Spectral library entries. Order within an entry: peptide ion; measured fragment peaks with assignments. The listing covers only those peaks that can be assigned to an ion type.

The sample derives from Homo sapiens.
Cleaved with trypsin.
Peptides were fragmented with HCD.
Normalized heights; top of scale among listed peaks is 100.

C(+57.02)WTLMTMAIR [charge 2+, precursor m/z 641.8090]
[133.043, 16] <a1>
[157.134, 2] <internal AI-CO>
[158.093, 2] <y1-NH3>
[159.092, 13] <imm W>
[175.119, 23] <y1>
[185.129, 2] <internal AI>
[187.144, 4] <internal TL-CO>
[197.129, 2] <internal TL-H2O>
[215.139, 3] <internal TL>
[233.096, 2] <internal MT>
[271.177, 3] <y2-NH3>
[288.203, 4] <y2>
[304.133, 2] <internal TMA>
[319.123, 82] <a2>
[329.107, 4] <b2-H2O>
[342.214, 4] <y3-NH3>
[346.180, 2] <internal TLM>
[347.117, 24] <b2>
[359.240, 6] <y3>
[430.155, 18] <b3-H2O>
[435.173, 2] <internal MTMA>
[448.165, 16] <b3>
[490.281, 8] <y4>
[543.239, 3] <b4-H2O>
[591.329, 32] <y5>
[632.805, 2] <parent-H2O 2+>
[704.360, 2] <y6-H2O>
[722.370, 52] <y6>
[835.454, 47] <y7>
[918.492, 5] <y8-H2O>
[919.478, 2] <y8-NH3>
[936.502, 100] <y8>
[1122.582, 6] <y9>
Match probability: 99%